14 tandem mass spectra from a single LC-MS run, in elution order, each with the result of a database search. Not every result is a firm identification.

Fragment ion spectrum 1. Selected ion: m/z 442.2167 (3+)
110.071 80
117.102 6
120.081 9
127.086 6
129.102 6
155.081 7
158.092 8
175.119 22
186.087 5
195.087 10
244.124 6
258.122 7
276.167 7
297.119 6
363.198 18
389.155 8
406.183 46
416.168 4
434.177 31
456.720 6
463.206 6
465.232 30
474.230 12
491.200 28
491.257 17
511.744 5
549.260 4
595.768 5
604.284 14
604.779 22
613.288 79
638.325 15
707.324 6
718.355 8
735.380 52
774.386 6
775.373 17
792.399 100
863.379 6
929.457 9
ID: VQGQ[Ammonia-loss]HGPFQSTR, probability 0.60 or VQ[Ammonia-loss]GQHGPFQSTR, probability 0.10 or something else, probability 0.30
The site of the modification is ambiguous.
Assignments for the first candidate:
110.071: Imm-H
120.081: Imm-F
127.086: internal GP-CO
155.081: internal GP
158.092: y(1)-NH3
175.119: y(1)
186.087: internal QG
195.087: internal HG
258.122: b(5)-H2O++
276.167: y(2)
297.119: internal QGQ[Ammonia-loss]
363.198: y(3)
434.177: internal QGQ[Ammonia-loss]H
456.720: y(8)-NH3++
465.232: y(8)++
474.230: y(4)-NH3
491.257: y(4)
511.744: y(9)-H2O++
549.260: y(10)++
604.284: y(11)-H2O++
604.779: y(11)-NH3++
613.288: y(11)++
638.325: y(5)
718.355: y(6)-NH3
735.380: y(6)
774.386: y(7)-H2O
775.373: y(7)-NH3
792.399: y(7)
929.457: y(8)

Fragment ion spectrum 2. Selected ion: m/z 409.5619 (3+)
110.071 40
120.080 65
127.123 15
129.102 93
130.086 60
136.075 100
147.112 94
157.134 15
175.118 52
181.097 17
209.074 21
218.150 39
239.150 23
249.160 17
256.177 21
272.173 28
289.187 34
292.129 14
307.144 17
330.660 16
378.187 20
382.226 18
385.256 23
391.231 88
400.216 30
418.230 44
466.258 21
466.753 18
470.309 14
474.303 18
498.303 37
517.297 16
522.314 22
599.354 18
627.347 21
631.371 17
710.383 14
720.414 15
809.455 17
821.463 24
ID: VRLEET[Dehydrated]VEAAK, probability 0.85 or something else, probability 0.15
PTMs: dehydration on T6
Assignments:
120.080: b(2)-NH3++
129.102: y(1)-H2O
130.086: y(1)-NH3
147.112: y(1)
218.150: y(2)
239.150: b(2)-NH3
256.177: b(2)
289.187: y(3)
400.216: y(4)-H2O
418.230: y(4)
470.309: a(4)
498.303: b(4)
517.297: y(5)
599.354: a(5)
627.347: b(5)
710.383: b(6)
809.455: b(7)

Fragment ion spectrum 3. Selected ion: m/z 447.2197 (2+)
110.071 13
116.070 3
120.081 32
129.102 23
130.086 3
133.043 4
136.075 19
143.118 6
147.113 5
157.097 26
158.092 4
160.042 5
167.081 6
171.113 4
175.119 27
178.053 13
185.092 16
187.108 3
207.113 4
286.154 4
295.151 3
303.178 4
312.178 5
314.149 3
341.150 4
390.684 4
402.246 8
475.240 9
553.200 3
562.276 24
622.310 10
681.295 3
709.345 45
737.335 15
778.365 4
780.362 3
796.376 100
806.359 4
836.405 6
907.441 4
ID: PSFC[Carbamidomethyl]VQR, probability 0.99
PTMs: carbamidomethylation on C4
Assignments:
120.081: Imm-F
133.043: Imm-C(cam)
157.097: a(2)
158.092: y(1)-NH3
167.081: b(2)-H2O
175.119: y(1)
185.092: b(2)
286.154: y(2)-NH3
303.178: y(2)
314.149: b(3)-H2O
402.246: y(3)
562.276: y(4)
709.345: y(5)
778.365: y(6)-H2O
796.376: y(6)

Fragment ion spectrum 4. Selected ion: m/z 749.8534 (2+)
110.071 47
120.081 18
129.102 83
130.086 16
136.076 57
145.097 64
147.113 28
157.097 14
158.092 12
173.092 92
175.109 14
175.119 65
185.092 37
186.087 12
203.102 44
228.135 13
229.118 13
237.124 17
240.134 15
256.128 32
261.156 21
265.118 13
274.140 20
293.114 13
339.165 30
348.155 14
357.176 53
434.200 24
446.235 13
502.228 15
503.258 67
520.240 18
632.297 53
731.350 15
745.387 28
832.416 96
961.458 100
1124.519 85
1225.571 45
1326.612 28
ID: TATTYESVE[Methyl]GGQNK, probability 0.40 or something else, probability 0.60
Assignments:
129.102: y(1)-H2O
130.086: y(1)-NH3
136.076: Imm-Y
145.097: a(2)
147.113: y(1)
158.092: internal GQ-CO
173.092: b(2)
175.109: internal TT-CO
185.092: internal TT-H2O
186.087: internal GQ
203.102: internal TT
237.124: internal TY-CO
256.128: b(3)-H2O
261.156: y(2)
265.118: internal TY
274.140: b(3)
293.114: internal YE
357.176: b(4)-H2O
446.235: y(4)
503.258: y(5)
520.240: b(5)-H2O
745.387: y(7)
832.416: y(8)
961.458: y(9)
1124.519: y(10)
1225.571: y(11)
1326.612: y(12)

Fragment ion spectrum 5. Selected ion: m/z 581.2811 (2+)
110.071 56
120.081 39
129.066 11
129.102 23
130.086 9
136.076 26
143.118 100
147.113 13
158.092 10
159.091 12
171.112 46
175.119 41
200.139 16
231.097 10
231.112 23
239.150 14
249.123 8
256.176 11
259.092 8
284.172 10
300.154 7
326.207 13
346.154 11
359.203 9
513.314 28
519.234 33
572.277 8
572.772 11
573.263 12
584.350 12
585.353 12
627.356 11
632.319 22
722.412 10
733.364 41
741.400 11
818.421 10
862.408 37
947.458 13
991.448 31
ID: VAEEINGMNGK, probability 0.75 or something else, probability 0.25
Assignments:
129.102: y(1)-H2O
130.086: y(1)-NH3
143.118: a(2)
147.113: y(1)
171.112: b(2)
300.154: b(3)
572.277: prec-H2O++
572.772: prec-NH3++
733.364: y(7)
862.408: y(8)
991.448: y(9)

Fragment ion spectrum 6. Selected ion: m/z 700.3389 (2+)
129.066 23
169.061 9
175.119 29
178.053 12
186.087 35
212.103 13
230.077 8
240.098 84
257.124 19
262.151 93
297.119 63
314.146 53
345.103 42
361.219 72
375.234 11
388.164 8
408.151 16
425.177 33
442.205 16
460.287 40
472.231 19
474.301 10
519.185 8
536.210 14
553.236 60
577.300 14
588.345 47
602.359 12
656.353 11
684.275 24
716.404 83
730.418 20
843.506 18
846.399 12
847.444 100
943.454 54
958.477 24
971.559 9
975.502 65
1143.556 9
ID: QGQQGQQGQQGQK, probability 0.50 or something else, probability 0.50
Assignments:
169.061: b(2)-NH3
186.087: b(2)
297.119: b(3)-NH3
314.146: b(3)
425.177: b(4)-NH3
442.205: b(4)
958.477: y(9)

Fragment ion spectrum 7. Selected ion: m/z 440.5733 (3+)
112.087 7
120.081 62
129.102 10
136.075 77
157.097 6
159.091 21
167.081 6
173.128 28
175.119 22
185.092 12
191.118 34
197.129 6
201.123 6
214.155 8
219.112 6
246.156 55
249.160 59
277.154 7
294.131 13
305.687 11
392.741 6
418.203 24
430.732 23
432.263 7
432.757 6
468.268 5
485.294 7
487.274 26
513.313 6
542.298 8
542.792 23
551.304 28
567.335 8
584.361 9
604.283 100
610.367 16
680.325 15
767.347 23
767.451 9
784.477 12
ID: AFQISLEEARR, probability 0.80 or something else, probability 0.20
Assignments:
112.087: Imm-R-NH3
120.081: Imm-F
175.119: y(1)
191.118: a(2)
219.112: b(2)
430.732: y(7)++
487.274: y(8)++
542.298: y(9)-H2O++
542.792: y(9)-NH3++
551.304: y(9)++

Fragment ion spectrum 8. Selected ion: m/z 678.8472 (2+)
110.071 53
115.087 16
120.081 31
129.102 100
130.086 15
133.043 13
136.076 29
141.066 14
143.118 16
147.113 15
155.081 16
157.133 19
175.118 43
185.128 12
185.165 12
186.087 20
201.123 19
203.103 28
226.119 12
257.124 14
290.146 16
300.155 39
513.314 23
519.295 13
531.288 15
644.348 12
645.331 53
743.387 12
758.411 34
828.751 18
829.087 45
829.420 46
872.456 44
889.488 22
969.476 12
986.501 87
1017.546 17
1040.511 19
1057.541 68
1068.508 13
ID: ADIANNLNQLDR, probability 0.99
PTMs: none
Assignments:
175.118: y(1)
290.146: y(2)
300.155: b(3)
531.288: y(4)
645.331: y(5)
758.411: y(6)
872.456: y(7)
969.476: y(8)-NH3
986.501: y(8)
1040.511: y(9)-NH3
1057.541: y(9)

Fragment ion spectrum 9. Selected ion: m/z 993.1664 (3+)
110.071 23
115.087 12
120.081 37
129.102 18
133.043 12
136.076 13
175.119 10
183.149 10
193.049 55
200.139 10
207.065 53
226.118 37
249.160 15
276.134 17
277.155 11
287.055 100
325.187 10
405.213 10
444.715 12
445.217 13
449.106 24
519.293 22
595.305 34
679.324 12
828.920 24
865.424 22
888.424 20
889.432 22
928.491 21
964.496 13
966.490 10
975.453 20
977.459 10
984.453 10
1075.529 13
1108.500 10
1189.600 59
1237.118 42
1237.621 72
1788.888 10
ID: AGFVEPGVATYLDPDRGVSVEQTDVAGAR as its M+1 isotope, probability 0.60 or something else, probability 0.40
Assignments:
120.081: Imm-F
136.076: Imm-Y
175.119: y(1)
276.134: b(3)
828.920: y(16)++
1237.118: y(24)++
1237.621: y(24)++ isotope

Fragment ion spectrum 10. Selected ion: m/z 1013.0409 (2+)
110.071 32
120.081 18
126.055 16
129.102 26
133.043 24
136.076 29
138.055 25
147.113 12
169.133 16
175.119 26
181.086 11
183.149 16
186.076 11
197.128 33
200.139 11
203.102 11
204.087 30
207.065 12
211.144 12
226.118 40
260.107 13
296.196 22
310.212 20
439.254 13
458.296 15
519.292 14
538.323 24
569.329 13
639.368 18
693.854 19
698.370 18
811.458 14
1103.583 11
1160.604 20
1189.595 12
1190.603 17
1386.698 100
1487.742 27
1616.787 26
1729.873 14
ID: not identified

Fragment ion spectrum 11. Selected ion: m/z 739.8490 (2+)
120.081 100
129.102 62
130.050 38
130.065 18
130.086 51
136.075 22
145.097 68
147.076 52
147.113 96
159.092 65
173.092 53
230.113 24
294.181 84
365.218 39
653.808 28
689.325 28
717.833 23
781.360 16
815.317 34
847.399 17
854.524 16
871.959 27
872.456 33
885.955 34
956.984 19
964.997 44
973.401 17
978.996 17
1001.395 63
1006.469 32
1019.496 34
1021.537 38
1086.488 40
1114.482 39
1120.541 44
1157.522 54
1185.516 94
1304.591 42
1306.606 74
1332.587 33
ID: TAGETGFEWIAFK with a sodium ion in place of a proton (+21.982 Da) (unlocalised), probability 0.90
Assignments:
120.081: Imm-F
129.102: y(1)-H2O
130.086: y(1)-NH3
145.097: a(2)
147.113: y(1)
159.092: Imm-W
173.092: b(2)
230.113: b(3)
294.181: y(2)
365.218: y(3)
653.808: y(11)++
689.325: y(12)++
815.317: b(8)
973.401: a(9)
1001.395: b(9)
1019.496: y(8)
1086.488: a(10)
1114.482: b(10)
1120.541: y(9)
1157.522: a(11)
1185.516: b(11)
1304.591: a(12)
1306.606: y(11)
1332.587: b(12)

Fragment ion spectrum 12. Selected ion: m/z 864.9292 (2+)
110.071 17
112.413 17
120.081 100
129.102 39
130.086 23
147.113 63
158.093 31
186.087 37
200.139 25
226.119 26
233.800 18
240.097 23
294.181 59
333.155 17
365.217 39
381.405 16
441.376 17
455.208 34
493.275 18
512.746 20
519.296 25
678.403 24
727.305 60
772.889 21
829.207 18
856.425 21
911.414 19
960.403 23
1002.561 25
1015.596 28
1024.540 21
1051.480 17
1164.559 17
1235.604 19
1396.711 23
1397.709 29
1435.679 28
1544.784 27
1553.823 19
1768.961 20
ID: NAFSGIDPNIIAEAFK with a sodium ion in place of a proton (+21.982 Da); the site is not settled, probability 0.90
Assignments:
120.081: Imm-F
129.102: y(1)-H2O
130.086: y(1)-NH3
147.113: y(1)
158.093: a(2)
186.087: b(2)
294.181: y(2)
333.155: b(3)
365.217: y(3)
493.275: y(9)-NH3++
727.305: b(7)
856.425: prec-NH3++
1002.561: y(9)
1051.480: b(10)
1164.559: b(11)
1235.604: b(12)
1396.711: y(13)
1397.709: y(13) isotope
1435.679: b(14)

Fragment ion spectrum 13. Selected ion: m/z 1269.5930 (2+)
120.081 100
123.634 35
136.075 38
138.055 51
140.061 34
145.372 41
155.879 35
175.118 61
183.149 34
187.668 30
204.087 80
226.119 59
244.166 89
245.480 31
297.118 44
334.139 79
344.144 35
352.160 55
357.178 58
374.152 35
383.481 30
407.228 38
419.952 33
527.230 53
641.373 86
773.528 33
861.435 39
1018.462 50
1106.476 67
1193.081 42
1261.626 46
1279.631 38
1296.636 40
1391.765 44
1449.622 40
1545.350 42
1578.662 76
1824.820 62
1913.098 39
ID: GEFLGPLFVEDEVN[Deamidated]GNSYYYPK, probability 0.60 or GEFLGPLFVEDEVNGN[Deamidated]SYYYPK, probability 0.20 or something else, probability 0.20
The site of the modification is ambiguous.
Assignments for the first candidate:
120.081: Imm-F
136.075: Imm-Y
244.166: y(2)
334.139: b(3)
344.144: internal VED
407.228: y(3)
861.435: b(8)
1106.476: y(9)
1449.622: y(12)
1578.662: y(13)
1824.820: y(15)

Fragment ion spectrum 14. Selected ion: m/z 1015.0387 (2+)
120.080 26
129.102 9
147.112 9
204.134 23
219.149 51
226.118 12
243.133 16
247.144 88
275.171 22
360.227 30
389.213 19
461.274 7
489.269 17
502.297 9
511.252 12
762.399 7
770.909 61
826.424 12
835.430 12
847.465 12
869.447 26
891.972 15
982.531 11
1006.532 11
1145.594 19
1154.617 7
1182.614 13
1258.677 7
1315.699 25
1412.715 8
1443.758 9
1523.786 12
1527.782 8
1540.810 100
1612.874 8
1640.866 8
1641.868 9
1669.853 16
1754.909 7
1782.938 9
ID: no confident match

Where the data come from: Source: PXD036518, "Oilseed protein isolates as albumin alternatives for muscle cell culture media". Sample conditions: organism: Brassica napus; material: rapeseed protein isolate; extract: alkaline extraction, acid precipitation, soluble at pH 7.2, ultrafiltration 3 kDa. The peptides come from proteins digested with trypsin. Note that the data were acquired on Orbitrap Exploris 480 with HCD fragmentation.